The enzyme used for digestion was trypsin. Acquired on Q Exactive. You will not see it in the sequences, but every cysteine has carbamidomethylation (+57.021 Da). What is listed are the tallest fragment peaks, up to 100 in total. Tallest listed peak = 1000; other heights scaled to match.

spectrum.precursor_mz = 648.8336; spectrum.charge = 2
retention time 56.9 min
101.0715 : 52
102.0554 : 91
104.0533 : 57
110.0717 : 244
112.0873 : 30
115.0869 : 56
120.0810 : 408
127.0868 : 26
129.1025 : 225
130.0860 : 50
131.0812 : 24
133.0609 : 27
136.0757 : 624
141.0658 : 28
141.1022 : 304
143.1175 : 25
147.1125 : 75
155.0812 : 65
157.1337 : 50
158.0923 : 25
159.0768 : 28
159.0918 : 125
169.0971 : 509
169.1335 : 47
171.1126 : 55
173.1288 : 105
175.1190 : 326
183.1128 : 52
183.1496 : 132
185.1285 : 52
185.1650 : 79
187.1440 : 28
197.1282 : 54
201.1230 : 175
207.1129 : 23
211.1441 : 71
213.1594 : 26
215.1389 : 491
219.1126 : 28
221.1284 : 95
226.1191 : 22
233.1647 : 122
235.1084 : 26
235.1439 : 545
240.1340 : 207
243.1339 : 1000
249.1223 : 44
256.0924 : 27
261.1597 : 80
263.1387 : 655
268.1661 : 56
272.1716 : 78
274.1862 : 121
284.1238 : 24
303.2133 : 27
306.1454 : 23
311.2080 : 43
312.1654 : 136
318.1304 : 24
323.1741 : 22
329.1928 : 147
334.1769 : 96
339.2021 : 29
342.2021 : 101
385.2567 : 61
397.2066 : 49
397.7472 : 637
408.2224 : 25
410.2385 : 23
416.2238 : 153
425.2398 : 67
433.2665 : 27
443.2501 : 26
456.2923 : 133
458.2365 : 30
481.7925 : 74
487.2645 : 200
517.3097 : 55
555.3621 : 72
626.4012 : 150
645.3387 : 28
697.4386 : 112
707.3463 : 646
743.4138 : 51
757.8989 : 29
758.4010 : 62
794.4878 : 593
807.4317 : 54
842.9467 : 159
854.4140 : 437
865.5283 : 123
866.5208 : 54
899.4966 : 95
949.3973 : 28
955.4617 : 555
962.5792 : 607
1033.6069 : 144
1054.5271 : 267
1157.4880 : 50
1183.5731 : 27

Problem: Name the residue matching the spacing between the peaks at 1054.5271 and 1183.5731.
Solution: Taking the difference yields 129.0460, in agreement with glutamate (E), residue mass 129.0426.

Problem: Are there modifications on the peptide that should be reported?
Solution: No modification to report.

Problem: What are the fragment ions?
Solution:
175.1190	y1
329.1928	y3
416.2238	y4
487.2645	y5
707.3463	y7
854.4140	y8
955.4617	y9
1054.5271	y10
1183.5731	y11
243.1339	b2
342.2021	b3
443.2501	b4
158.0923	y1-NH3
312.1654	y3-NH3
425.2398	b4-H2O
215.1389	a2
306.1454	int(TFG)
102.0554	immonium E
112.0873	immonium R-NH3
120.0810	immonium F
136.0757	immonium Y

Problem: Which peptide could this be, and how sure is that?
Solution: LEVTFGYASPGR (99%)
Apparently also in the isolation window: VYAPAPAAVALPR [z=2] - b2 263.1387, y2 272.1716, b3 334.1769, y3 385.2567, y4 456.2923, y5 555.3621, y6 626.4012, y7 697.4386, y8 794.4878, y9 865.5283, y10 962.5792